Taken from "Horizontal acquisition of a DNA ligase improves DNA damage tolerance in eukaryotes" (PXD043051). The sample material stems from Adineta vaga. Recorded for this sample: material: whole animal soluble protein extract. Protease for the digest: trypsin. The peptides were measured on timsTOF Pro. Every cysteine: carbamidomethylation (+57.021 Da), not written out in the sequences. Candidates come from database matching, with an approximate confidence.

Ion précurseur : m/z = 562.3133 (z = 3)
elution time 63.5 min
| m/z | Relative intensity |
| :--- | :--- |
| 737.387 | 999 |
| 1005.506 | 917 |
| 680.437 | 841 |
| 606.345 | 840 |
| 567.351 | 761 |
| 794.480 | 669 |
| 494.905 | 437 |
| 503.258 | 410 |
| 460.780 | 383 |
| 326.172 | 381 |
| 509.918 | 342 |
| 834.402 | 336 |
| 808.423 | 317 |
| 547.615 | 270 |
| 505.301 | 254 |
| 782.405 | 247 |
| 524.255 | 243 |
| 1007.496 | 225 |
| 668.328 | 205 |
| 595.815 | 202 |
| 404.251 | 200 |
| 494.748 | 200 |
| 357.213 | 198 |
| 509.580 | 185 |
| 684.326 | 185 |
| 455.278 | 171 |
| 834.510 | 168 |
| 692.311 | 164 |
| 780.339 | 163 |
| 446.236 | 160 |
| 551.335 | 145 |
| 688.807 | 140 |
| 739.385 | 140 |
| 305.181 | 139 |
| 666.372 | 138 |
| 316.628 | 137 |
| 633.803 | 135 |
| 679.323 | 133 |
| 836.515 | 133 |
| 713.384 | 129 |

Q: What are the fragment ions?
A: 404.251 = y(4), 505.301 = y(5) +T, 606.345 = y(6) +T, 737.387 = y(7) +M, 808.423 = y(8) +A, 446.236 = y(9)++ +T(-18.01), 1005.506 = y(10) +N, 503.258 = y(10)++, 357.213 = b(3) +KLD, 567.351 = b(5) +PL, 680.437 = b(6) +I, 794.480 = b(7) +N, 494.748 = y(10)-NH3++, 713.384 = y(14)-H2O++, 326.172 = int(LDP)

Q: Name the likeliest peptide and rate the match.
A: KLDPLINT(-18.01)AMTTLGSK
Confidence: fairly high, 90%
Other contenders: n/a